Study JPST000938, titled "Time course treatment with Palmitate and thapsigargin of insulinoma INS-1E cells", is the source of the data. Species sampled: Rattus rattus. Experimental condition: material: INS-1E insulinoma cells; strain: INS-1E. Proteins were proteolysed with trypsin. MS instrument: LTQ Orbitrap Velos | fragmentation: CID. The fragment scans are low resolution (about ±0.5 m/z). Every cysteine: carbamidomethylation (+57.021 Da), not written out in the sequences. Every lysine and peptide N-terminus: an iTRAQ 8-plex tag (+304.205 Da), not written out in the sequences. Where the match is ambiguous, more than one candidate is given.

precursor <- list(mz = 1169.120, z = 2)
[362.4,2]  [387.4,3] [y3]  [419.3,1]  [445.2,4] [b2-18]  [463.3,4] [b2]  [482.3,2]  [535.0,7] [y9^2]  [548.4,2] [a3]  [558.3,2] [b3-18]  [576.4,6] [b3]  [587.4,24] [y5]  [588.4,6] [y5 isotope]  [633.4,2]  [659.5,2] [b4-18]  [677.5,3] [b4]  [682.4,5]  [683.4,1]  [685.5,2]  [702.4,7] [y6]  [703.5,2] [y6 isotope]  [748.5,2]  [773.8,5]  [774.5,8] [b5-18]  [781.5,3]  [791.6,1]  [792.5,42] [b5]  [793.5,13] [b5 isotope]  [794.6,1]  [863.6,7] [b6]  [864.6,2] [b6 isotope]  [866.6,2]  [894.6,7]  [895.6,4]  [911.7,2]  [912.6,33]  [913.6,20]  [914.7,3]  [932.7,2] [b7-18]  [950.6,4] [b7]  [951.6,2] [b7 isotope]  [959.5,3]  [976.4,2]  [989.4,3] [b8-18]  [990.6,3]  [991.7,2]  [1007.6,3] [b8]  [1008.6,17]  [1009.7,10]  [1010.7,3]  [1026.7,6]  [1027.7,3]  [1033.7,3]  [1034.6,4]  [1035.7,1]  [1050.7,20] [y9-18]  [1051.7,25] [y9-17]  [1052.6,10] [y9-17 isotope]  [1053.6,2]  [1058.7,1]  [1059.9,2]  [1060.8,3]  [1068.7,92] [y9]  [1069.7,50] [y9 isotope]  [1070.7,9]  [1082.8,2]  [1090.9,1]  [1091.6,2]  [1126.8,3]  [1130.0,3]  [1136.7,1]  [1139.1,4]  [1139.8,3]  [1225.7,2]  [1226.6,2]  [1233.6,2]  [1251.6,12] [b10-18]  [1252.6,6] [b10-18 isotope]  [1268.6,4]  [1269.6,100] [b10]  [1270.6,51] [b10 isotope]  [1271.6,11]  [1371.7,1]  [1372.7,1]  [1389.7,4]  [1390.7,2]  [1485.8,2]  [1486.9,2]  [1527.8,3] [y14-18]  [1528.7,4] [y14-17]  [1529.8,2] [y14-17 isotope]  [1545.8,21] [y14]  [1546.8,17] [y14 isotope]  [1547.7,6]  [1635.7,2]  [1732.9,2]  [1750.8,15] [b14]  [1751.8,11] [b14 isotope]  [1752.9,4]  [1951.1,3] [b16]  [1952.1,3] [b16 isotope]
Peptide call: GTITDASGFDPLRDAEVLR, high, 99%
Modifications: only the fixed ones | Chemical formula: C94[13C]7H165N28[15N]O34 | Bond coverage: 11 of 18 | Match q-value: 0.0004 | Measured neutral mass: 2336.225 Da | Order not fixed by the main ion series: G1-T2, F9-D10, P11-R13, A15-E16, V17-R19